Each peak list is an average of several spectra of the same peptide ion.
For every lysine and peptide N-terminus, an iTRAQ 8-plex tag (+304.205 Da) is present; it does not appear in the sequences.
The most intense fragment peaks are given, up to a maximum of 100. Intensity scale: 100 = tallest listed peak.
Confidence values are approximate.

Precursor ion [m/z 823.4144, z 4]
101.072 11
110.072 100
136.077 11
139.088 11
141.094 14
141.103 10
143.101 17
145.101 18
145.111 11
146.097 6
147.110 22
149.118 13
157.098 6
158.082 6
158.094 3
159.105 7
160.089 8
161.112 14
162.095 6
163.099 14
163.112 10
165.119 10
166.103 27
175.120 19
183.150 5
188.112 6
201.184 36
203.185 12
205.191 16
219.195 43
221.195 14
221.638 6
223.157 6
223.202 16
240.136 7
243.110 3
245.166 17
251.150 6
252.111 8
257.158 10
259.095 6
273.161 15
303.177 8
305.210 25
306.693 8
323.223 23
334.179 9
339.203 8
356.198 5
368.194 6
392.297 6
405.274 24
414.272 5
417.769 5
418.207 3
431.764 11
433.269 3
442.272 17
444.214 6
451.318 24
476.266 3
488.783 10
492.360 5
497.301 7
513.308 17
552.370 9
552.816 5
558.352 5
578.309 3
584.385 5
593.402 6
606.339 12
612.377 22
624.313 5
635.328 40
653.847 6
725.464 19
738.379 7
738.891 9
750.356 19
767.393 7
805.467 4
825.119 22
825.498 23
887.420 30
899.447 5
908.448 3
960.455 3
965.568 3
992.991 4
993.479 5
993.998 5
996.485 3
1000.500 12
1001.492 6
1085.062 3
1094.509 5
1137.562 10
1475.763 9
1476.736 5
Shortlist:
- HAVIHNQSN[+0.9840]GSTYTPLQHIHN[+0.9840]GQGAFR (confidence 99%)
Mods: deamidation on N9 and deamidation on N21
Theoretical neutral mass: 3289.6284 Da
Intensity explained: 43%
Protein: 2-oxoglutarate dehydrogenase E1 component (sucA, P0AFG3)
Protein's organism: Escherichia coli
Interpreted peaks:
  101.072 Q immonium
  110.072 H immonium
  136.077 Y immonium
  158.094 y1-NH3
  175.120 y1
  221.638 b1²⁺
  243.110 int. GQG
  257.158 b2²⁺
  305.210 tag ion
  306.693 b3²⁺
  334.179 y9³⁺
  339.203 int. PLQ
  414.272 a1
  431.764 b5²⁺
  442.272 b1
  444.214 y8²⁺
  476.266 int. PLQH
  488.783 b6²⁺
  513.308 b2
  552.816 b7²⁺
  578.309 y5
  584.385 a3
  612.377 b3
  635.328 y6
  653.847 b9²⁺
  725.464 b4
  738.379 y13²⁺
  738.891 y13²⁺ M+1
  750.356 y7
  767.393 b12-H2O²⁺
  887.420 y8
  899.447 b14-H2O²⁺
  908.448 b14²⁺
  992.991 y18²⁺
  993.479 y18²⁺ M+1
  1000.500 y9
  1001.492 y9 M+1
  1137.562 y10
  1475.763 y13
  1476.736 b25-NH3²⁺

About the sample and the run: Biological source: Escherichia coli. Ion dissociation was performed by HCD.